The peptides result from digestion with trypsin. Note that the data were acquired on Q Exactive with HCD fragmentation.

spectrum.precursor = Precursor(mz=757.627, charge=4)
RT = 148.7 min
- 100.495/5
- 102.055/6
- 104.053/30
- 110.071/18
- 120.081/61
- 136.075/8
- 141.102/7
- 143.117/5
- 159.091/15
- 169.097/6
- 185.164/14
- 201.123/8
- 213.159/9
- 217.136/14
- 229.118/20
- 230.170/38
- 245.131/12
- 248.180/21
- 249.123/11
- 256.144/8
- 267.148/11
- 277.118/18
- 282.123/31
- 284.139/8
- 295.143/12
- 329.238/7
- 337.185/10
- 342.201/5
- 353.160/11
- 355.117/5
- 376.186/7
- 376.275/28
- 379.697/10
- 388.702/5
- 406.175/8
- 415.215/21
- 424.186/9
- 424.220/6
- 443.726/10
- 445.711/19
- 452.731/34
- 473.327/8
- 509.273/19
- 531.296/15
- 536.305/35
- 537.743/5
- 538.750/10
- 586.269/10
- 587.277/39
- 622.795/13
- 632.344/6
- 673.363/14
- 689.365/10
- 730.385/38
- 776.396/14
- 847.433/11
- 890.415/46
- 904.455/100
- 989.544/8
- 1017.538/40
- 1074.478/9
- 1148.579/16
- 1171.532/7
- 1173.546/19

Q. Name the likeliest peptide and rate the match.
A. [+229.1629]-VSDTGSAGLMLVEFFAPWC[+57.0215]GHC[+57.0215]K[+229.1629] - confident, 99%

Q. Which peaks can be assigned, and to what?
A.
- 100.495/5 ?
- 102.055/6 immonium E
- 104.053/30 immonium M
- 110.071/18 immonium H
- 120.081/61 immonium F
- 136.075/8 ?
- 141.102/7 int(AP-CO)
- 143.117/5 ?
- 159.091/15 immonium W
- 169.097/6 int(AP)
- 185.164/14 int(LV-CO)
- 201.123/8 int(VE-CO)
- 213.159/9 int(LV)
- 217.136/14 int(LM-CO)
- 229.118/20 int(VE)
- 230.170/38 cleaved tag
- 245.131/12 int(LM)
- 248.180/21 ?
- 249.123/11 int(EF-CO)
- 256.144/8 int(PW-CO)
- 267.148/11 int(FF-CO)
- 277.118/18 int(EF)
- 282.123/31 ?
- 284.139/8 int(PW)
- 295.143/12 int(FF)
- 329.238/7 b1
- 337.185/10 y3^2+
- 342.201/5 int(LVE)
- 353.160/11 ?
- 355.117/5 int(C[+57.0215]GH)
- 376.186/7 int(VEF)
- 376.275/28 y1
- 379.697/10 ?
- 388.702/5 ?
- 406.175/8 int(EFF-H2O)
- 415.215/21 ?
- 424.186/9 int(EFF)
- 424.220/6 ?
- 443.726/10 ?
- 445.711/19 y5^2+
- 452.731/34 ?
- 473.327/8 ?
- 509.273/19 ?
- 531.296/15 b3
- 536.305/35 y2
- 537.743/5 ?
- 538.750/10 y6^2+
- 586.269/10 ?
- 587.277/39 y7^2+
- 622.795/13 y8^2+
- 632.344/6 b4
- 673.363/14 y3
- 689.365/10 b5
- 730.385/38 y4
- 776.396/14 b6
- 847.433/11 b7
- 890.415/46 y5
- 904.455/100 b8
- 989.544/8 a9
- 1017.538/40 b9
- 1074.478/9 ?
- 1148.579/16 b10
- 1171.532/7 ?
- 1173.546/19 y7